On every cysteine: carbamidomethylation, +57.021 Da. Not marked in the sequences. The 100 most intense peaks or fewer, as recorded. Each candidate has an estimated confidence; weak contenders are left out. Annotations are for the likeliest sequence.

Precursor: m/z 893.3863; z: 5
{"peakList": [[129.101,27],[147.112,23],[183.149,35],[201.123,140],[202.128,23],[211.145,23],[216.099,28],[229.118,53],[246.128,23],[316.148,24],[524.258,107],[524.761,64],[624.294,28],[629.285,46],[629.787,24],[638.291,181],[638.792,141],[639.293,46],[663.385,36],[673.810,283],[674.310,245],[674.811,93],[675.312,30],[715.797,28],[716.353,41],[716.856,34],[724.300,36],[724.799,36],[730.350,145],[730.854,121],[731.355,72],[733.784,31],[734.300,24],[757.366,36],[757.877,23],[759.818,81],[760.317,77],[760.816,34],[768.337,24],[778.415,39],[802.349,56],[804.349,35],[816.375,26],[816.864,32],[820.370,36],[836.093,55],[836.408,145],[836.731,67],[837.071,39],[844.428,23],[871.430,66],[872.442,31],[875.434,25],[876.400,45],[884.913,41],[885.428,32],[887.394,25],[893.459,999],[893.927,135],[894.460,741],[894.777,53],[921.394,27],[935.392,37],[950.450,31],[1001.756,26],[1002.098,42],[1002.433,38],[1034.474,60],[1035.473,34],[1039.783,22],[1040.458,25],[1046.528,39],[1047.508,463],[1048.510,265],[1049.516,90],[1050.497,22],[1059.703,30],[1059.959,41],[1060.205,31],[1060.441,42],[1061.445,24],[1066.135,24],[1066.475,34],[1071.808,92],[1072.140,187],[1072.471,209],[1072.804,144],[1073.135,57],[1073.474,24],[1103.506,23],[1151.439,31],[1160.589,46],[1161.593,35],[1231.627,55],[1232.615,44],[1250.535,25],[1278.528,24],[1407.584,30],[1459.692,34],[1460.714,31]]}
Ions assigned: y1-H2O (129.101), y1 (147.112), a2 (201.123), a2 M+1 (202.128), b2 (229.118), b3 (316.148), y13-NH3^2 (759.818), y13-NH3^2 M+1 (760.317), y13-NH3^2 M+2 (760.816), y13^2 (768.337), y7-H2O (802.349), y7 (820.370), b8 (876.400), y8 (935.392), y26^3 (1001.756), y26^3 M+1 (1002.098), y26^3 M+2 (1002.433), y9 (1034.474), y9 M+1 (1035.473), y28^3 (1071.808), y28^3 M+1 (1072.140), y28^3 M+2 (1072.471), y28^3 M+3 (1072.804), b10 (1151.439), b11 (1250.535), y11 (1278.528), y12 (1407.584)
Best match: DISTSKDEDCVPLGGECHEDDINELVKEDEVDGEEETQK
Certainty: highly likely
Modifications: only the fixed ones | Theoretical neutral mass: 4461.9072 Da | Precursor mass error: -2.7 ppm | Matched intensity: 21% | Bond coverage: 13 of 38 | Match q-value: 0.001 | Source protein: Craniofacial development protein 2 (CFDP2, O02751) | Protein positions: 8-46 | Protein's organism: Bos taurus | Precursor neutral mass: 4461.895 Da | Order taken from the database: D1-I2, T4-E8, D9-C10, P12-L13, G14-V26, D29-E30, G33-Q38

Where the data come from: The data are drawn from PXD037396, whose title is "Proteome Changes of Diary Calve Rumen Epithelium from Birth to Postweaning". Sample from Bos taurus. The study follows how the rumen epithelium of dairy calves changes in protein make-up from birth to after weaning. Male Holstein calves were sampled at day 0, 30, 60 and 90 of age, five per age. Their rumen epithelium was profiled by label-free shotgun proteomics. Experimental condition: strain: Holstein; material: rumen epithelium. Cleaved with trypsin. Instrument and fragmentation method: Q Exactive HF, HCD.